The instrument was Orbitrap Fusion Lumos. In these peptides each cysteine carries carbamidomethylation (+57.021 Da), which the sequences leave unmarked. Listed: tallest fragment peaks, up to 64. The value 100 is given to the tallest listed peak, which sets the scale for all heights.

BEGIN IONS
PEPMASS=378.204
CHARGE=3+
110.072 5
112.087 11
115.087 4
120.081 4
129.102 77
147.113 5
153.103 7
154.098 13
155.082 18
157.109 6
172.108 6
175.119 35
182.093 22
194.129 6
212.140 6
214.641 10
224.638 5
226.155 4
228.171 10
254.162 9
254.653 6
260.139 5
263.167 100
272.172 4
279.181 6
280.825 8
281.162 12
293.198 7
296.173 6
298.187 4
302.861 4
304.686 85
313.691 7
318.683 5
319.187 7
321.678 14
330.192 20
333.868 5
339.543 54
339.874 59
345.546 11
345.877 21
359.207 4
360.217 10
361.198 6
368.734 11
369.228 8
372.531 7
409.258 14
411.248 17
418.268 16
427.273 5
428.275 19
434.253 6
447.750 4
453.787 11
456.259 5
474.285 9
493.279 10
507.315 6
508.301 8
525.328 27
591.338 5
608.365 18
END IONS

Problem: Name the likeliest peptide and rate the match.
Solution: QAVKT(ph)PPRR
Probability correct: 0.99

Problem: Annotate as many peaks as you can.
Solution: y4++ = 263.17, y5-H3PO4++ = 304.69, y1 = 175.12, y4 = 525.33, b2-H2O = 182.09, y3 = 428.28, y5-H3PO4 = 608.37, y3-NH3 = 411.25, y7-H3PO4++ = 418.27, b4-H2O = 409.26, b3-H2O = 281.16, R-NH3 immonium = 112.09, parent-H3PO4+++ = 345.55, y6-H3PO4++ = 368.73, y8-H3PO4++ = 453.79, y3++ = 214.64, int VK = 228.17, int PR = 254.16, y4-NH3 = 508.30, parent-NH3+++ = 372.53, y4-H2O = 507.32, y1-H2O = 157.11, y4-NH3++ = 254.65, a2 = 172.11

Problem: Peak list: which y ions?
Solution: y1, y3 and y4.

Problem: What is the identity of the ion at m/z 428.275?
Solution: The peak at m/z 428.275 belongs to y3, i.e. the last 3 residues (PRR), charge 1+.